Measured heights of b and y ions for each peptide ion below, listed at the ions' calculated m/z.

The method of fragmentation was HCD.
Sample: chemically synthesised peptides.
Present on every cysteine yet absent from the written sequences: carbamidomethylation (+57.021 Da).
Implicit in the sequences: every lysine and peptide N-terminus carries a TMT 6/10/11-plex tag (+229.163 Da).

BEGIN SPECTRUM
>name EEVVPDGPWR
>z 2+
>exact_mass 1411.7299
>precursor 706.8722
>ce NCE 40
175.119  19 = y1
359.213  13 = b1
361.198  1 = y2
458.251  2 = y3
488.255  37 = b2
515.273  100 = y4
587.324  36 = b3
686.392  24 = b4
727.352  5 = y6
826.421  2 = y7
898.472  9 = b6
925.489  2 = y8
955.493  3 = b7
1054.532  2 = y9
END SPECTRUM

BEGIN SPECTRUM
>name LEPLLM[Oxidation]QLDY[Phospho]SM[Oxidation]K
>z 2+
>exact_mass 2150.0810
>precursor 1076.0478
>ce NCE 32
343.254  32 = b1
376.276  19 = y1
472.297  100 = b2
523.311  4 = y2
569.350  5 = b3
610.343  5 = y3
682.434  21 = b4
795.518  24 = b5
840.403  10 = y11++
853.373  15 = y4
942.553  5 = b6
968.400  7 = y5
1070.612  5 = b7
1081.484  6 = y6
1183.696  3 = b8
1298.723  8 = b9
1356.578  3 = y8
1541.752  2 = b10
1679.799  5 = y11
END SPECTRUM

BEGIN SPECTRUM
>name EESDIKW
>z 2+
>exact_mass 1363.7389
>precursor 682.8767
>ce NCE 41
359.213  21 = b1
488.255  18 = b2
562.355  21 = y2
575.287  29 = b3
580.832  6 = b6++
675.439  22 = y3
690.314  100 = b4
803.398  19 = b5
877.498  6 = y5
1006.541  12 = y6
END SPECTRUM

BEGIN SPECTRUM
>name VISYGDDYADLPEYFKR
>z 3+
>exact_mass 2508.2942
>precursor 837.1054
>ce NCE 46
175.119  38 = y1
266.692  1 = y2++
329.239  100 = b1
421.758  10 = y4++
442.323  46 = b2
486.279  1 = y5++
529.355  45 = b3
532.377  4 = y2
534.806  13 = y6++
591.348  10 = y7++
679.445  3 = y3
684.380  2 = y9++
692.418  9 = b4
749.440  7 = b5
842.509  7 = y4
864.466  11 = b6
971.551  3 = y5
979.493  33 = b7
1068.604  13 = y6
1142.557  3 = b8
1181.688  7 = y7
1296.715  2 = y8
1328.621  3 = b10
END SPECTRUM

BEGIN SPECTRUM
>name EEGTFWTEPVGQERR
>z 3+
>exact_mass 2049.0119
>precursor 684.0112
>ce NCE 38
166.114  45 = y2++
175.119  43 = y1
294.664  1 = y4++
323.175  9 = y5++
331.220  20 = y2
359.213  16 = b1
372.709  3 = y6++
421.236  100 = y7++
460.263  4 = y3
485.757  6 = y8++
488.255  14 = b2
536.281  6 = y9++
545.277  10 = b3
588.321  3 = y4
629.320  14 = y10++
645.343  12 = y5
646.325  51 = b4
702.855  3 = y11++
744.411  4 = y6
781.889  7 = y13++
793.393  61 = b5
841.464  25 = y7
846.410  6 = y14++
938.457  6 = b14++
970.506  3 = y8
979.472  10 = b6
1071.554  4 = y9
1080.520  6 = b7
1209.562  7 = b8
END SPECTRUM

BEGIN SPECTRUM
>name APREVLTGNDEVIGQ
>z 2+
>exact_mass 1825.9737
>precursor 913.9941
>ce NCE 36
147.076  9 = y1
204.098  15 = y2
301.207  6 = b1
317.182  3 = y3
498.806  2 = b7++
584.338  4 = b9++
641.851  67 = b10++
683.404  2 = b4
706.373  100 = b11++
755.907  31 = b12++
782.472  1 = b5
812.449  6 = b13++
840.960  3 = b14++
895.556  2 = b6
996.604  1 = b7
1167.668  1 = b9
1282.695  9 = b10
1411.738  10 = b11
1510.806  3 = b12
END SPECTRUM